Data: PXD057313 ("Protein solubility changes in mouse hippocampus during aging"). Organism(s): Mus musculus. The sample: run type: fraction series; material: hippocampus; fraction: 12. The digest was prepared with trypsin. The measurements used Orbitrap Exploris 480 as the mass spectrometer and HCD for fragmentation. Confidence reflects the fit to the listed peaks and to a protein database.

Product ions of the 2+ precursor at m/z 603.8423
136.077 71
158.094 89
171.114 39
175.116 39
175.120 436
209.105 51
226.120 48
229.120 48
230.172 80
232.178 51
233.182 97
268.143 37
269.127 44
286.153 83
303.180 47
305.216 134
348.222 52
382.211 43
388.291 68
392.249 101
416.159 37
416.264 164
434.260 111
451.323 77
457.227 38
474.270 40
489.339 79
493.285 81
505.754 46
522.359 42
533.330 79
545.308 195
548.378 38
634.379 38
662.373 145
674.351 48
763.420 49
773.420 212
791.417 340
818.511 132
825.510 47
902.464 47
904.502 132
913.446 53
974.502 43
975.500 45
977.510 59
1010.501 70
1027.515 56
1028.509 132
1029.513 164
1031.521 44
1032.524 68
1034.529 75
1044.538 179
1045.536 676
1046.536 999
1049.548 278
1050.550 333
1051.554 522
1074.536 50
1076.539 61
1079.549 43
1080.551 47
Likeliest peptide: [TMTpro]-EVEELQR
How sure: almost certain
Elemental formula: C45[13C]7H88N12[15N]2O18
Precursor mass error: +10.3 ppm
Backbone bonds with an ion: 6 of 6
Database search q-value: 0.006
Observed mass: 1205.670 Da
Order taken from the database: none
Annotated peaks:
  158.094 y1-NH3
  175.120 y1
  286.153 y2-NH3
  303.180 y2
  305.216 whole tag
  416.264 y3
  434.260 b1
  533.330 b2
  545.308 y4
  634.379 a3
  662.373 b3
  674.351 y5
  763.420 a4
  773.420 y6
  791.417 b4
  904.502 b5